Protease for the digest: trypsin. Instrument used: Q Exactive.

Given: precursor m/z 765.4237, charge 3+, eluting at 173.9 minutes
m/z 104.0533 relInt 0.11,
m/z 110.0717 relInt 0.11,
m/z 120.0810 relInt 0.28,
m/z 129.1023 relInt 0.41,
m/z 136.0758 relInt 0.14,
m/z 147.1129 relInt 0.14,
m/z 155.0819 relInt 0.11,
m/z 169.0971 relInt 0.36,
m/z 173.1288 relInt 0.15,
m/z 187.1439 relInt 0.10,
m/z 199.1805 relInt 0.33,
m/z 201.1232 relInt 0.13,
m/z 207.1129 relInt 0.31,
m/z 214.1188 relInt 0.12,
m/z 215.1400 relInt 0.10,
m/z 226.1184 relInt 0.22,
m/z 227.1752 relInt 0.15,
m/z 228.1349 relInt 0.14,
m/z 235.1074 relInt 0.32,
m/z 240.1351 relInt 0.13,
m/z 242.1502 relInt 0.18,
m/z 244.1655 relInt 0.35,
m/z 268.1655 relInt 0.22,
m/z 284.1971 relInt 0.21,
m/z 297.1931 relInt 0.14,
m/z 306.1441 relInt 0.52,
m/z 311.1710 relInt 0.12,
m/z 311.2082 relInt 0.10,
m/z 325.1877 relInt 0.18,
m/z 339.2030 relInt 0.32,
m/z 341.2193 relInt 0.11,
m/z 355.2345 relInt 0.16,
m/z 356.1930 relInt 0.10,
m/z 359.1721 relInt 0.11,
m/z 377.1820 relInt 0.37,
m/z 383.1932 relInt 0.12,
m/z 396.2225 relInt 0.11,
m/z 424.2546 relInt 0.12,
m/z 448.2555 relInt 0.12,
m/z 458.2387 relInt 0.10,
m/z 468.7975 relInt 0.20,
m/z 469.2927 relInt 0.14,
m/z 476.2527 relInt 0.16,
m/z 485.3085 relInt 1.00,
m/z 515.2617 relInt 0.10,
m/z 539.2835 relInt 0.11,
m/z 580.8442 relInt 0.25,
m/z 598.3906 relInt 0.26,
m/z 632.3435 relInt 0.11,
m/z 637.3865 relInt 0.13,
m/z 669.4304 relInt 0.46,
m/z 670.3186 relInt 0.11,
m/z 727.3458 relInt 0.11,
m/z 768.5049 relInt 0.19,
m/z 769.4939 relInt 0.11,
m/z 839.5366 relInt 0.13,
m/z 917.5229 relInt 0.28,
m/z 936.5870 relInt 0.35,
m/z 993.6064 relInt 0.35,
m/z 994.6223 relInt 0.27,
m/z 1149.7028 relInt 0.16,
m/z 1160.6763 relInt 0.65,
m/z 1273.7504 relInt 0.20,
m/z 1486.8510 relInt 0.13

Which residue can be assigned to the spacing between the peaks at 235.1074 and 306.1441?
A residue mass of 71.0371, that of alanine (A), matches the observed gap of 71.0367.

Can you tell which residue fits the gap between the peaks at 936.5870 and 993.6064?
The peaks are 57.0194 apart, matching glycine (G) with residue mass 57.0215.

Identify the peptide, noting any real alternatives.
SFAAVGVDPAVMGVGPAVAIPAAVK (near certain)

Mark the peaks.
147.11: y_1 +K | 485.31: y_5 | 598.39: y_6 +I | 669.43: y_7 +A | 768.50: y_8 +V | 839.54: y_9 +A | 936.59: y_10 +P | 468.80: y_10^2+ | 993.61: y_11 +G | 1149.70: y_13 +GV | 235.11: b_2 +SF | 306.14: b_3 +A | 377.18: b_4 +A | 476.25: b_5 +V | 632.34: b_7 +GV | 129.10: y_1-H2O | 359.17: b_4-H2O | 458.24: b_5-H2O | 515.26: b_6-H2O | 207.11: a_2 | 448.26: a_5 | 155.08: GP internal | 169.10: PA internal | 214.12: GVG internal | 226.12: GPA internal | 228.13: AVG internal | 240.14: PAA internal | 242.15: AAV internal | 268.17: PAV internal | 284.20: VAI internal | 311.17: GVGP internal | 325.19: VGPA internal | 339.20: PAVA internal | 355.23: AVAI internal | 383.19: VDPA internal | 104.05: imm M | 120.08: imm F

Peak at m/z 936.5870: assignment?
mz=936.5870; ion=y_10; description=the last 10 residues (PAVAIPAAVK), charge 1+

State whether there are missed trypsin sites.
Zero missed sites.

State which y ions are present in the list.
y1, y5, y6, y7, y8, y9, y10, y11 and y13.

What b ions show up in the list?
b2, b3, b4, b5 and b7.